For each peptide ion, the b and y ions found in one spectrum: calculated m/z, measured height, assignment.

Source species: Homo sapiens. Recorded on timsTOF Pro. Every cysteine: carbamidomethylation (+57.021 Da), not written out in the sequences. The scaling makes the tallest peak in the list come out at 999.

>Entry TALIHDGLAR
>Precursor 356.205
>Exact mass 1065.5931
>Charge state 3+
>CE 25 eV
  Peak m/z  INTENSITY assignment
   334.677        686     y6(2+)
   416.262        999         y4
   447.761        900     y8(2+)
   531.289        930         y5
   668.347        671         y6
   781.432        564         y7
$$$$

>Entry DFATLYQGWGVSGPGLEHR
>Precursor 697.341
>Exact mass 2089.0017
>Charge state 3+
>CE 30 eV
  Peak m/z  INTENSITY assignment
   263.103        560         b2
   334.140        484         b3
   426.720        840     y8(2+)
   435.187        295         b4
   476.254        379     y9(2+)
   504.765        386    y10(2+)
   548.271        394         b5
   611.326        462         y5
   626.315        530    y12(2+)
   708.379        379         y6
   711.335        416         b6
   765.400        310         y7
   771.876        999    y14(2+)
   852.432        310         y8
   878.942        401    y16(2+)
   914.460        628    y17(2+)
  1008.522        462        y10
  1379.682        325        y13
$$$$

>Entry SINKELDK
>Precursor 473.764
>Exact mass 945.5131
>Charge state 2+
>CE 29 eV
  Peak m/z  INTENSITY assignment
   443.261        514         b4
   504.266        586         y4
   572.304        521         b5
   632.361        680         y5
   746.404        999         y6
   800.415        282         b7
$$$$

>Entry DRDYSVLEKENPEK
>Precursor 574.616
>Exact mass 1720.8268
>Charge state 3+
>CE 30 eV
  Peak m/z  INTENSITY assignment
   272.135        268         b2
   372.698        556     y6(2+)
   373.208        390         y3
   437.219        463     y7(2+)
   487.251        453         y4
   493.761        341     y8(2+)
   550.226        478         b4
   616.294        409         y5
   618.299        458    b10(2+)
   637.258        999         b5
   675.320        458    b11(2+)
   736.326        409         b6
   744.389        375         y6
   788.368        453    b13(2+)
   849.410        482         b7
   873.431        380         y7
   978.453        234         b8
   986.515        210         y8
$$$$